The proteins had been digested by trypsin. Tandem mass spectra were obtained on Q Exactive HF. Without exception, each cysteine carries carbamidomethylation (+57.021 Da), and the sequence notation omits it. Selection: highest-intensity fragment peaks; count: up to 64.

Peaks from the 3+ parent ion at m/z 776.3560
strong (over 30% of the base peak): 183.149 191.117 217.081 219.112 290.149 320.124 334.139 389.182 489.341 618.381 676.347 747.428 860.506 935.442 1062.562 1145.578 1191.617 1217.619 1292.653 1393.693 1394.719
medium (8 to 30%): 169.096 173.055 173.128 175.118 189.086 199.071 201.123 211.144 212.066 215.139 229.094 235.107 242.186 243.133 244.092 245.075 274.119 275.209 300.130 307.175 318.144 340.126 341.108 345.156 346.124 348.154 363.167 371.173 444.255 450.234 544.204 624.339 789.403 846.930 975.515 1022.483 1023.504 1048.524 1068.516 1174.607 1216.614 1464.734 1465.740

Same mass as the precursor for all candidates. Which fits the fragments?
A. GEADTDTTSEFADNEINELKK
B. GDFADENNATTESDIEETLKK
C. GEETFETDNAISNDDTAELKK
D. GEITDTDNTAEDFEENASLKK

Choice B, GDFADENNATTESDIEETLKK. How many b and y ions match? 1 for A, 13 for B, 1 for C and 1 for D.

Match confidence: 0.99
Marked peaks: 173.055 -> b2, 275.209 -> y2, 300.130 -> int. NNA, 320.124 -> b3, 334.139 -> int. DFA, 489.341 -> y4, 618.381 -> y5, 747.428 -> y6, 846.930 -> y15^2, 860.506 -> y7, 1062.562 -> y9, 1174.607 -> y10-NH3, 1191.617 -> y10, 1292.653 -> y11, 1393.693 -> y12, 1464.734 -> y13, 1465.740 -> y13 13C